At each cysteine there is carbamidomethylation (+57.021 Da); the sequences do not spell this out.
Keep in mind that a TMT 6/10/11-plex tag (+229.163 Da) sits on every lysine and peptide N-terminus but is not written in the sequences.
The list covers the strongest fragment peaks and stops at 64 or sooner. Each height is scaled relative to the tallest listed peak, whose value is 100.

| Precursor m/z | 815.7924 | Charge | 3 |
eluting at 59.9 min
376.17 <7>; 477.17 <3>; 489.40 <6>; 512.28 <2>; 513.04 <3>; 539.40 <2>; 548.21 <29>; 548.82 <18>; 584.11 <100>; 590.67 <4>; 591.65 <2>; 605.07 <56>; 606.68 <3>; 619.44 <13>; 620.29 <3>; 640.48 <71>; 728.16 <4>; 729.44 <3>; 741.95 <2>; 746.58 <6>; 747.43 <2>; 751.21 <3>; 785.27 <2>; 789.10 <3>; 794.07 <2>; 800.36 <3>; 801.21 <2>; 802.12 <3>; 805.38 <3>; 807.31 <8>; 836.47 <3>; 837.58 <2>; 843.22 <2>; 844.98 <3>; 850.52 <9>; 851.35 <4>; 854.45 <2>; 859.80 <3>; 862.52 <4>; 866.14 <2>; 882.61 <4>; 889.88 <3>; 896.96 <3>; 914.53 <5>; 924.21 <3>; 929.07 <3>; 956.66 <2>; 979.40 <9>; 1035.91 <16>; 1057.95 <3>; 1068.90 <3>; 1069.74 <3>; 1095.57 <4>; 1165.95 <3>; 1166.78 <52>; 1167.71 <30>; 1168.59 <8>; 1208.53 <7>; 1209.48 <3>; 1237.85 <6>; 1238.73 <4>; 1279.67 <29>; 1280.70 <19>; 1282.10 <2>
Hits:
#1 HSYFMEAIAPPLLQELK, 99%
Modifications: only the fixed ones
Elemental formula: C109[13C]8H183N23[15N]2O29S
Theoretical neutral mass: 2444.3543 Da
Error: +0.4 ppm
Explained intensity: 75%
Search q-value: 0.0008
From protein: Fatty acid synthase (FASN, P49327)
Taxon: Homo sapiens
Measured neutral mass: 2444.355 Da
Termini: one end was not made by the enzyme
Residues the ladder does not order: H1-A7, P10-L12
Matched peaks: 489.40: y(2) | 746.58: y(4) | 1166.78: y(8) | 584.11: y(8)^2 | 1237.85: y(9) | 619.44: y(9)^2 | 1095.57: b(7) | 548.21: b(7)^2 | 605.07: b(8)^2 | 1279.67: b(9) | 640.48: b(9)^2 | 794.07: b(12)^2 | 850.52: b(13)^2 | 914.53: b(14)^2 | 979.40: b(15)^2 | 1035.91: b(16)^2 | 729.44: y(4)-17 | 747.43: y(4) isotope | 1167.71: y(8) isotope | 1238.73: y(9) isotope | 1280.70: b(9) isotope

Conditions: Taxonomy: Homo sapiens. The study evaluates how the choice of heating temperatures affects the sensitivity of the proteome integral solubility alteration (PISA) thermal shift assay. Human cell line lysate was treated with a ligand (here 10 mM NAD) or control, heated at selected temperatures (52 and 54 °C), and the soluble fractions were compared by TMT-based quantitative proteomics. Sample conditions: material: cell line lysate. Proteins were cut into peptides with trypsin. Instrument: Orbitrap Fusion; fragmentation: CID. Expect fragment mass errors of up to 0.5 m/z.